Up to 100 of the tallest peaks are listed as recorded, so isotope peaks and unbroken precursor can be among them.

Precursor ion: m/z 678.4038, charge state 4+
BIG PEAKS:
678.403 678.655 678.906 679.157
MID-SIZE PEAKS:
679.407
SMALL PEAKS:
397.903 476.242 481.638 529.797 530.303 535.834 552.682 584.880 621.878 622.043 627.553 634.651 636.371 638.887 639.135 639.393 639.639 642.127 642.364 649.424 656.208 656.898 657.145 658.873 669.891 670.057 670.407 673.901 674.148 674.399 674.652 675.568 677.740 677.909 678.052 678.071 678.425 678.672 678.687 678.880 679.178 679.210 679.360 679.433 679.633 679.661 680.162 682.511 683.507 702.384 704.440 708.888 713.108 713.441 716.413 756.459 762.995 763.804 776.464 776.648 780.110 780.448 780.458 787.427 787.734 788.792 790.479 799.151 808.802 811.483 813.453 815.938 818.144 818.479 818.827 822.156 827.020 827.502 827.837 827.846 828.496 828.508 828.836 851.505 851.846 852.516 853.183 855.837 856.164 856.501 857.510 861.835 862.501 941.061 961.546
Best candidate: SAASKEKKLDQVEKELLRVGQLLK (90%)
Modified residues: none
Molecular formula: C119H212N34O37
Calculated monoisotopic mass: 2709.5753 Da
Intensity explained: 46%
Bond coverage: 8 of 23
Organism: Mus musculus
Neutral mass: 2709.586 Da
Stretches of unproven order: S1-A2, A3-E6, L9-D10, Q11-V12, E13-K14, E15-Q21, L22-K24
Matched peaks: 584.880 is y10(2+) | 713.441 is y12(2+) | 827.020 is y14(2+) | 941.061 is y16(2+) | 670.407 is y17(3+) | 713.108 is y18(3+) | 851.505 is y22(3+) | 638.887 is y22(4+) | 702.384 is b7 | 529.797 is b10(2+) | 780.110 is b21(3+) | 704.440 is y12-H2O(2+) | 813.453 is b8-NH3 | 673.901 is precursor-H2O(4+) | 674.148 is precursor-NH3(4+) | 678.403 is precursor(4+) | 530.303 is b10(2+)+i | 639.135 is y22(4+)+i | 674.399 is precursor-NH3(4+)+i | 674.652 is precursor-NH3(4+)+2i | 678.655 is precursor(4+)+i | 780.448 is b21(3+)+i | 851.846 is y22(3+)+i

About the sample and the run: The biological source of the sample is Mus musculus. Sample details: material: liver; extract: endogenous peptide extract. The workflow contained no protease digestion step. The data come from timsTOF HT.